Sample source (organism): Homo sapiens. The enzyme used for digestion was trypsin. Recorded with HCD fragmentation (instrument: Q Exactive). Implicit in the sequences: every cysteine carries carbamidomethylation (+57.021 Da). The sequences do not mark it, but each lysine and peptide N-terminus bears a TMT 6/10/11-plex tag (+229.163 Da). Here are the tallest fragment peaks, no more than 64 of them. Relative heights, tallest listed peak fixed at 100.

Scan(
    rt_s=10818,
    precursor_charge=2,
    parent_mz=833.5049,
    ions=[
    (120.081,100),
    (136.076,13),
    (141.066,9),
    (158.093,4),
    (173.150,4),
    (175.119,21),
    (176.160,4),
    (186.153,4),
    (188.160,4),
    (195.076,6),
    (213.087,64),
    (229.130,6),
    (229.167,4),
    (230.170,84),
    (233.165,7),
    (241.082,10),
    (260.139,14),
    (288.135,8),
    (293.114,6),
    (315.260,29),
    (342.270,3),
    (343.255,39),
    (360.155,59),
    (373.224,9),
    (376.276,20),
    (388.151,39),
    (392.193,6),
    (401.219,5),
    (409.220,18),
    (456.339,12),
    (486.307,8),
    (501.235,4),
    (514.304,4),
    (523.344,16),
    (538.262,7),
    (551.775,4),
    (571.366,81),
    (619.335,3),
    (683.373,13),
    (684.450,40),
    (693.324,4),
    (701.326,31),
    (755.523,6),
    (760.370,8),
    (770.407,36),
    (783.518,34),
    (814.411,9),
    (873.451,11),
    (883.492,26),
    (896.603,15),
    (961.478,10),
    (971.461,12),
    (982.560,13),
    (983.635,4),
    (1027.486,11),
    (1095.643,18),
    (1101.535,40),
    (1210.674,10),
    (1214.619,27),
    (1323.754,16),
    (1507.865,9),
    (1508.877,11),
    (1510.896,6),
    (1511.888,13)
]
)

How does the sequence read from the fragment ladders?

A neutral mass of 1664.995 Da follows from the precursor at m/z 833.5049 with charge 2+.

Starting from water plus a proton (19.018), the y series reads from the C-terminus:
y1 376.276: +357.258 = K(+229.16)
y2 523.344: +147.068 = F
y3 683.373: +160.029 = C(+57.02)
y4 770.407: +87.034 = S
y5 883.492: +113.085 = L/I
y6 982.560: +99.068 = V
y7 1095.643: +113.083 = L/I
y8 1210.674: +115.031 = D
y9 1323.754: +113.080 = L/I
Last y ion to MH+: 342.25 = L/I with the terminal +229.16

b ladder from the N-terminus, baseline proton = 1.007:
b1 343.255: +342.248 = L/I with the terminal +229.16
b2 456.339: +113.084 = L/I
b3 571.366: +115.027 = D
b4 684.450: +113.084 = L/I
b5 783.518: +99.068 = V
b6 896.603: +113.085 = L/I
b7 983.635: +87.032 = S
From the final b ion to the full peptide (MH+, water subtracted): 664.36 = a gap of unknown composition

Peptide matched to the spectrum: ILDLVISCFK, computed mass 1664.994 Da. The masses do not tell L from I, so that choice is not read from the ladders.

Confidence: 99%
Annotation: imm F 120.081 | whole tag 230.170 | b(3) 571.366 | b(4) 684.450 | b(1) 343.255 | y(4) 770.407 | b(5) 783.518 | a(1) 315.260 | y(5) 883.492 | y(1) 376.276 | y(7) 1095.643 | y(9) 1323.754 | y(2) 523.344 | b(6) 896.603 | y(3) 683.373 | y(6) 982.560 | b(2) 456.339 | y(8) 1210.674 | a(5) 755.523 | b(7) 983.635